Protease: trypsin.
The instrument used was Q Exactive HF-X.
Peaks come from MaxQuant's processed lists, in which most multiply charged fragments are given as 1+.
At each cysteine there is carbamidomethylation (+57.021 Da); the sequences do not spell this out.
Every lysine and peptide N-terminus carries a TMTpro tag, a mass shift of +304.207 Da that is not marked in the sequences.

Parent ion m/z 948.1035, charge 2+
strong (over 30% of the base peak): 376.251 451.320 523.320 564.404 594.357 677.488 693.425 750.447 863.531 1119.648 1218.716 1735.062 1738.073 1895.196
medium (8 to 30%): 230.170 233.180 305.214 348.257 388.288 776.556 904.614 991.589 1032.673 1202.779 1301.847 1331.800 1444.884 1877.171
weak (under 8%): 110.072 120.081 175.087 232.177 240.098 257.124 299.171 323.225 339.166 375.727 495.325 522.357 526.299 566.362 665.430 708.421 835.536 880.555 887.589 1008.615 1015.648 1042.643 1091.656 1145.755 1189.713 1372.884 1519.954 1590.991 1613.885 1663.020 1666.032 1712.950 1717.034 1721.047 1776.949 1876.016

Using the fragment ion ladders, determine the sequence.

Neutral mass 1894.192 Da (precursor m/z 948.1035, 2+).

Reading the y ions from the C-terminus, with water plus a proton (19.018) as the start:
y1 451.320: +432.302 = K(+304.21)
y2 564.404: +113.084 = L/I
y3 677.488: +113.084 = L/I
y4 776.556: +99.068 = V
y5 904.614: +128.058 = Q
y6 1032.673: +128.059 = Q
y7 1145.755: +113.082 = L/I
y8 1202.779: +57.024 = G
y9 1301.847: +99.068 = V
y10 1372.884: +71.037 = A
y11 1519.954: +147.070 = F
From the end of the y ladder to the whole peptide (MH+): 375.25 = A with the terminal +304.21

b ions read from the N-terminal end; the starting point is a proton (1.007):
b1 376.251: +375.244 = A with the terminal +304.21
b2 523.320: +147.069 = F
b3 594.357: +71.037 = A
b4 693.425: +99.068 = V
b5 750.447: +57.022 = G
b6 863.531: +113.084 = L/I
b7 991.589: +128.058 = Q
b8 1119.648: +128.059 = Q
b9 1218.716: +99.068 = V
b10 1331.800: +113.084 = L/I
b11 1444.884: +113.084 = L/I
Gap from the last b ion to MH+ - H2O: 432.31 = K(+304.21)

Assigned peptide AFAVGIQQVLLK, theoretical mass 1894.190 Da. The masses do not tell L from I, so that choice is not read from the ladders.

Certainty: 99%
Interpreted peaks: 451.320 y1 +K, 564.404 y2 +L, 677.488 y3 +L, 776.556 y4 +V, 904.614 y5 +Q, 1032.673 y6 +Q, 1145.755 y7 +I, 1202.779 y8 +G, 1301.847 y9 +V, 1372.884 y10 +A, 1519.954 y11 +F, 376.251 b1 +A, 523.320 b2 +F, 594.357 b3 +A, 693.425 b4 +V, 750.447 b5 +G, 863.531 b6 +I, 991.589 b7 +Q, 1119.648 b8 +Q, 1218.716 b9 +V, 1331.800 b10 +L, 1444.884 b11 +L, 887.589 y5-NH3, 1015.648 y6-NH3, 348.257 a1, 495.325 a2, 566.362 a3, 665.430 a4, 835.536 a6, 1091.656 a8, 1895.196 parent, 257.124 int QQ, 299.171 int GIQ, 120.081 Imm-F, 305.214 intact tag